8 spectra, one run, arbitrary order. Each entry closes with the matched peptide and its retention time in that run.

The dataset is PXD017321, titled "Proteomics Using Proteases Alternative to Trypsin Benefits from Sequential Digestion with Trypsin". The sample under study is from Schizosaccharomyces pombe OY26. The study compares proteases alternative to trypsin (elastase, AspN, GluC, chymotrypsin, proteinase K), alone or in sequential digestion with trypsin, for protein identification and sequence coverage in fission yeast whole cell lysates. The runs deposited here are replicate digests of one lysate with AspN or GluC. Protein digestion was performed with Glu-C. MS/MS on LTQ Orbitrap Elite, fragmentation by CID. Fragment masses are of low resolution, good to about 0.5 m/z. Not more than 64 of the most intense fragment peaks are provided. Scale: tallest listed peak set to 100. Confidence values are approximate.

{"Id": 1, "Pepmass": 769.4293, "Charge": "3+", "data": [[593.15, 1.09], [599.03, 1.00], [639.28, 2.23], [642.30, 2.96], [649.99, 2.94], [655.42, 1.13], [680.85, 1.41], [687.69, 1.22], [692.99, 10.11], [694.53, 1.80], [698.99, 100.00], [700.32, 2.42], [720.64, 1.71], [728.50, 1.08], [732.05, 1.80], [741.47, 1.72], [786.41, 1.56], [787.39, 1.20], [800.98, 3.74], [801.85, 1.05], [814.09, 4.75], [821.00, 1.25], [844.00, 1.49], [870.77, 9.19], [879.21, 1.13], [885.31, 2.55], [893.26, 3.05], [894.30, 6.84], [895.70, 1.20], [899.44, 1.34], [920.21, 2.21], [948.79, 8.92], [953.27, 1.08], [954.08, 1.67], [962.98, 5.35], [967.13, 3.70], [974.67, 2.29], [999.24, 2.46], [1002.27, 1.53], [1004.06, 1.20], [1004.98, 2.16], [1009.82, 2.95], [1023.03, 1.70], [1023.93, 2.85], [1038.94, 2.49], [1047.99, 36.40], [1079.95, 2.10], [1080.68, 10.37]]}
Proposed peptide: IVPTGVITGDNVLKLFTYARE - 99%
Peak assignments: y5+ = 639.28 | y19-H2O+++ = 692.99 | y19+++ = 698.99 | y14++ = 814.09 | y15++ = 870.77 | b17++ = 885.31 | y16++ = 920.21 | y17++ = 948.79 | y18++ = 999.24 | y19++ = 1047.99
Elution time: 115.3 minutes

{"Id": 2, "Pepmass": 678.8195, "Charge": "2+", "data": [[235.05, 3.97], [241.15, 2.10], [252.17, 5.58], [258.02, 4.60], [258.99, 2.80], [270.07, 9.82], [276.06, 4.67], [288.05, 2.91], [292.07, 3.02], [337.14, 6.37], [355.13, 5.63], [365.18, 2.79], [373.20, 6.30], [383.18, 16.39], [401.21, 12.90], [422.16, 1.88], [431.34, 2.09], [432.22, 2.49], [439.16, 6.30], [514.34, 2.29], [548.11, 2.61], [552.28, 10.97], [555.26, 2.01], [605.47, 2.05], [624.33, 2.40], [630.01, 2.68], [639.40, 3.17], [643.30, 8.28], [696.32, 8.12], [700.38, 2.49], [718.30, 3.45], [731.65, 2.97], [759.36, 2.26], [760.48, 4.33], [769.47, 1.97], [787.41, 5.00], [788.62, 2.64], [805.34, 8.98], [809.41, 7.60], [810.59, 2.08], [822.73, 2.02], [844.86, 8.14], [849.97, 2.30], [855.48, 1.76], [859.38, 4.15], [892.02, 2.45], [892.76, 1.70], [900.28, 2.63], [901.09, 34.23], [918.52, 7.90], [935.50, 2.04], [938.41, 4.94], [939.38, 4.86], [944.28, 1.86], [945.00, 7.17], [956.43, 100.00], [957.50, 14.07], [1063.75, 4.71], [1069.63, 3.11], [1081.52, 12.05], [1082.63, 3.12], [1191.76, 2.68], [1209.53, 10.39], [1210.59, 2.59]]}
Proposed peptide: EASIPYGSLYQE - 99%
Peak assignments: y2-H2O+ = 258.02 | b3-H2O+ = 270.07 | y2+ = 276.06 | b3+ = 288.05 | a4+ = 373.20 | b4-H2O+ = 383.18 | b4+ = 401.21 | y3-NH3+ = 422.16 | y3+ = 439.16 | y4+ = 552.28 | y5+ = 639.40 | b6-H2O+ = 643.30 | y6+ = 696.32 | b7-H2O+ = 700.38 | b7+ = 718.30 | b8-H2O+ = 787.41 | b8+ = 805.34 | y7+ = 859.38 | b9+ = 918.52 | y8-H2O+ = 938.41 | y8+ = 956.43 | y8+ isotope = 957.50 | y9+ = 1069.63 | b10+ = 1081.52 | b10+ isotope = 1082.63 | b11+ = 1209.53
Elution time: 96.2 minutes

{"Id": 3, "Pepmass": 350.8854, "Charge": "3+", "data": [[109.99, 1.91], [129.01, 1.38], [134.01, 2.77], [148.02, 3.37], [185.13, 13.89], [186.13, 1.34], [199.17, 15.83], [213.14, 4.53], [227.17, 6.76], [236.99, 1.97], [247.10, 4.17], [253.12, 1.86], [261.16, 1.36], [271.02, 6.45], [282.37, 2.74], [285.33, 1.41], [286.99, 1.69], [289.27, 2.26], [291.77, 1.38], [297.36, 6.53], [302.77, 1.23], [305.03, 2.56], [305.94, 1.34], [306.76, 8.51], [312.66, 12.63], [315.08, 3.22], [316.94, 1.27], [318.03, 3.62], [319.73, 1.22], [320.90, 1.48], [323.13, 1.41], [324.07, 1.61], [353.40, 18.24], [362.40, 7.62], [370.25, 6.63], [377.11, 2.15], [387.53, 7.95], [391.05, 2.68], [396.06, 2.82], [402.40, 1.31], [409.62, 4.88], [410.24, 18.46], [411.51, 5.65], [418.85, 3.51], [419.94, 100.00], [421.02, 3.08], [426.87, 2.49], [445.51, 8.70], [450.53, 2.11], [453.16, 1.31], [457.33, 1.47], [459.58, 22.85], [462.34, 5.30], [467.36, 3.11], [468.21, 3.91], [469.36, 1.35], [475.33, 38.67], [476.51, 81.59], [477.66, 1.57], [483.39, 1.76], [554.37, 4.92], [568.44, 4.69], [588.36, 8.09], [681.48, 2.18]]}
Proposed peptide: VLKRALVHD - 99%
Peak assignments: y1+ = 134.01 | a2+ = 185.13 | b2+ = 213.14 | b8+++ = 306.76 | y3+ = 370.25 | y7++ = 419.94 | b8++ = 459.58 | y8++ = 476.51 | y5+ = 554.37 | b5+ = 568.44 | b6+ = 681.48
Elution time: 35.2 minutes

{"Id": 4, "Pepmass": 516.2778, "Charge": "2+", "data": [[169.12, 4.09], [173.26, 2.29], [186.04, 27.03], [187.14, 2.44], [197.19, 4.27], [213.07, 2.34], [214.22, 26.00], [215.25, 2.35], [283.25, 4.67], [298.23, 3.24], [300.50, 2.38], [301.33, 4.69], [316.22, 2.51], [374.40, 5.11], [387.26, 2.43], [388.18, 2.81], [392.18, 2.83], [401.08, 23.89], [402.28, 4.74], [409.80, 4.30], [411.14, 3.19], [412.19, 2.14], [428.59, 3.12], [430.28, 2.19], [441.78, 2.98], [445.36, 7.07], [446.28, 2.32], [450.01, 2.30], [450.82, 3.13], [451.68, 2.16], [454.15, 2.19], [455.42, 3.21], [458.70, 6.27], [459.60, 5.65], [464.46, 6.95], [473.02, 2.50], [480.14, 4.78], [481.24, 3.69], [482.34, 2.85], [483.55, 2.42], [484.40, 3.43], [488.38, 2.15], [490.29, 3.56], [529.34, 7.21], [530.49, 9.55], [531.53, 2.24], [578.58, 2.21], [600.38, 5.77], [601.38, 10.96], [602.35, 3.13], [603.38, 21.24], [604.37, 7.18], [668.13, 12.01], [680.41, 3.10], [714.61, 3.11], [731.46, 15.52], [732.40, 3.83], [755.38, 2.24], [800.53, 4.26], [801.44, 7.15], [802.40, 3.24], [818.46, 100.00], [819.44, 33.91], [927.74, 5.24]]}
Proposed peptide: NVSQSAANIK - 99%
Peak assignments: b2-NH3+ = 197.19 | b2+ = 214.22 | b3-H2O+ = 283.25 | b3+ = 301.33 | y3+ = 374.40 | y8-H2O++ = 401.08 | y4+ = 445.36 | y4+ isotope = 446.28 | y6+ = 603.38 | y6+ isotope = 604.37 | y7+ = 731.46 | y7+ isotope = 732.40 | b8-NH3+ = 755.38 | y8-H2O+ = 800.53 | y8-NH3+ = 801.44 | y8-NH3+ isotope = 802.40 | y8+ = 818.46 | y8+ isotope = 819.44
Elution time: 39.9 minutes

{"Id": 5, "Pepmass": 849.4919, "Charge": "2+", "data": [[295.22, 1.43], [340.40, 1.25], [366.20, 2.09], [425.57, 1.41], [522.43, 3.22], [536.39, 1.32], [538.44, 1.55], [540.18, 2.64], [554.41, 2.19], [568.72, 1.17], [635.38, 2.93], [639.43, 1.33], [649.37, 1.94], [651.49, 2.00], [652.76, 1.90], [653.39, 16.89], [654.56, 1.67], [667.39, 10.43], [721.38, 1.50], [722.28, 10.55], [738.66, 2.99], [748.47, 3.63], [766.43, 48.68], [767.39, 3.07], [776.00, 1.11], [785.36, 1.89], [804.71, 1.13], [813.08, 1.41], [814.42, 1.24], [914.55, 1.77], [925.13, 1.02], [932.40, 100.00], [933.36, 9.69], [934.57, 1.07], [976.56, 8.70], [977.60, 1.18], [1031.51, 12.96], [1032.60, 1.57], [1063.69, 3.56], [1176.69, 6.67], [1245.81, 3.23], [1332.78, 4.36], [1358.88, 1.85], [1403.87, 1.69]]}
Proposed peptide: LLLLDVVPLSLGVAM[+15.9949]E - 99%
Peak assignments: y3+ = 366.20 | y6+ = 635.38 | b6+ = 667.39 | y7+ = 722.28 | a7+ = 738.66 | b7-H2O+ = 748.47 | b7+ = 766.43 | b7+ isotope = 767.39 | y9+ = 932.40 | y9+ isotope = 933.36 | b9+ = 976.56 | b9+ isotope = 977.60 | y10+ = 1031.51 | y10+ isotope = 1032.60 | b10+ = 1063.69 | b11+ = 1176.69 | b13+ = 1332.78 | b14+ = 1403.87
Elution time: 132.9 minutes

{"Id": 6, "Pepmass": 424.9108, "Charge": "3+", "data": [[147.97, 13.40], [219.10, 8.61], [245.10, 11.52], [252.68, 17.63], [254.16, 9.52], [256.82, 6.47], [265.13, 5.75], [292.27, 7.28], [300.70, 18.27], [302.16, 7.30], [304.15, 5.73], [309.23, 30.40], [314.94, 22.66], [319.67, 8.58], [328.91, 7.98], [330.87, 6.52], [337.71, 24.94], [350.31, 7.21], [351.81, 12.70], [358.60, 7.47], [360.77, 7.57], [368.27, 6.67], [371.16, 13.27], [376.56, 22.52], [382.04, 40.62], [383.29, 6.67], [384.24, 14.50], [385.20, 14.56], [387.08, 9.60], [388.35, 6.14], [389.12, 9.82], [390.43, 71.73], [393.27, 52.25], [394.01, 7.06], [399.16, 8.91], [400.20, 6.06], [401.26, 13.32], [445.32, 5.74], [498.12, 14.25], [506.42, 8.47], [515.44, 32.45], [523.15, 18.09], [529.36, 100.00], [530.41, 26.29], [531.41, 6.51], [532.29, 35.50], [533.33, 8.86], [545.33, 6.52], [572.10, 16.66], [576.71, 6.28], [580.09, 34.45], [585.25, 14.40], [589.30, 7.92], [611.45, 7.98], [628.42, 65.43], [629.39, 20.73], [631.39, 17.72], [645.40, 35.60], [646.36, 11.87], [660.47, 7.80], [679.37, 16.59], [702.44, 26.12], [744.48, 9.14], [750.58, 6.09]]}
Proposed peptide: NNRFLVKRPE - 99%
Peak assignments: y1+ = 147.97 | y2+ = 245.10 | y5++ = 314.94 | b3-NH3+ = 368.27 | y6++ = 371.16 | y3-NH3+ = 384.24 | b3+ = 385.20 | y3+ = 401.26 | y8++ = 523.15 | y4+ = 529.36 | y4+ isotope = 530.41 | b4+ = 532.29 | b4+ isotope = 533.33 | y9++ = 580.09 | y5+ = 628.42 | y5+ isotope = 629.39 | b5+ = 645.40 | b5+ isotope = 646.36 | b6+ = 744.48
Elution time: 41.3 minutes

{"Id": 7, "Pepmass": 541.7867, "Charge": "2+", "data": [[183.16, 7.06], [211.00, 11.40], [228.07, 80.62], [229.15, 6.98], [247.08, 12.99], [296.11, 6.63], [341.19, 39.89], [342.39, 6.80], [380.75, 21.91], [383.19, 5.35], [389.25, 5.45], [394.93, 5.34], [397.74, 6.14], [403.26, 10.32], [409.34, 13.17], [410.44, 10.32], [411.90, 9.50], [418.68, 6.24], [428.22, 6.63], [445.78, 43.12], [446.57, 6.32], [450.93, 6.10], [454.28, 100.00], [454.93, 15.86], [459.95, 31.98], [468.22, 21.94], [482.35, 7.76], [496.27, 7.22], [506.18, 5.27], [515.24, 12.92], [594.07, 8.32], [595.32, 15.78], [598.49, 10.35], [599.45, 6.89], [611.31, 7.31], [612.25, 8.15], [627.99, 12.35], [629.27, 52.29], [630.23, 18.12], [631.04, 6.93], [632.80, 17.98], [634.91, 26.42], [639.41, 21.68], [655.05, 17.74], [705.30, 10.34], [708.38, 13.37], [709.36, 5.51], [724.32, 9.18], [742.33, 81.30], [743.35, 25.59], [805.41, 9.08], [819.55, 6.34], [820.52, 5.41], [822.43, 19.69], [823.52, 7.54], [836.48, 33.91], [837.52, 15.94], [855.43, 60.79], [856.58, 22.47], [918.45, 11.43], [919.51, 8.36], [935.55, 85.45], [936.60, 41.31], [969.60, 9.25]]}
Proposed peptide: LNILNHMVE - 99%
Peak assignments: b2-NH3+ = 211.00 | b2+ = 228.07 | y2+ = 247.08 | b3+ = 341.19 | y7++ = 428.22 | b4+ = 454.28 | b8++ = 468.22 | y4+ = 515.24 | y5-H2O+ = 611.31 | y5-NH3+ = 612.25 | y5+ = 629.27 | y5+ isotope = 630.23 | b6+ = 705.30 | y6-H2O+ = 724.32 | y6+ = 742.33 | y6+ isotope = 743.35 | b7-NH3+ = 819.55 | b7+ = 836.48 | b7+ isotope = 837.52 | y7+ = 855.43 | y7+ isotope = 856.58 | b8-NH3+ = 918.45 | b8-NH3+ isotope = 919.51 | b8+ = 935.55 | b8+ isotope = 936.60 | y8+ = 969.60
Elution time: 83.9 minutes

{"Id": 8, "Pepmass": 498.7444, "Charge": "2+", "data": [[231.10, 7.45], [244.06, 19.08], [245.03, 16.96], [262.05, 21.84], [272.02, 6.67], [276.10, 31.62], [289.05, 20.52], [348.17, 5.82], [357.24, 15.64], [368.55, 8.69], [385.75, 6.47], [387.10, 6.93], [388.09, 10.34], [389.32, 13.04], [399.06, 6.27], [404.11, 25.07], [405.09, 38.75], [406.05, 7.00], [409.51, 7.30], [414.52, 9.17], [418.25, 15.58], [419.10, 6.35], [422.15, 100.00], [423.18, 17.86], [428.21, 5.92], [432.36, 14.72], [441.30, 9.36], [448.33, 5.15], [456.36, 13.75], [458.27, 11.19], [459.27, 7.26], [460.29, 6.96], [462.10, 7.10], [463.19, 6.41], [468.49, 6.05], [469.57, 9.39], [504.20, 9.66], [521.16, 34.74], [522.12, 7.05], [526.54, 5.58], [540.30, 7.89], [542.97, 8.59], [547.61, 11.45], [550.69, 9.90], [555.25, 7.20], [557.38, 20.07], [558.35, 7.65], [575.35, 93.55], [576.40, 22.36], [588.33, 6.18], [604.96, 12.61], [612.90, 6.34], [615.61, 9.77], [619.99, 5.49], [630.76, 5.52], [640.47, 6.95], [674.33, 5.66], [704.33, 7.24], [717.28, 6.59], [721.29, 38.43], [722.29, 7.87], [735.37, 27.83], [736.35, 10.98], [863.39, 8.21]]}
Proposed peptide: FKSIVC[+57.0215]QD - 99%
Peak assignments: y2-H2O+ = 244.06 | y2+ = 262.05 | b2+ = 276.10 | y3-H2O+ = 404.11 | y3-NH3+ = 405.09 | y3-NH3+ isotope = 406.05 | y3+ = 422.15 | y3+ isotope = 423.18 | b7++ = 432.36 | b4-H2O+ = 458.27 | y4+ = 521.16 | y4+ isotope = 522.12 | b5-H2O+ = 557.38 | b5+ = 575.35 | b5+ isotope = 576.40 | y6-NH3+ = 704.33 | b6-H2O+ = 717.28 | y6+ = 721.29 | y6+ isotope = 722.29 | b6+ = 735.37 | b6+ isotope = 736.35 | b7+ = 863.39
Elution time: 58.2 minutes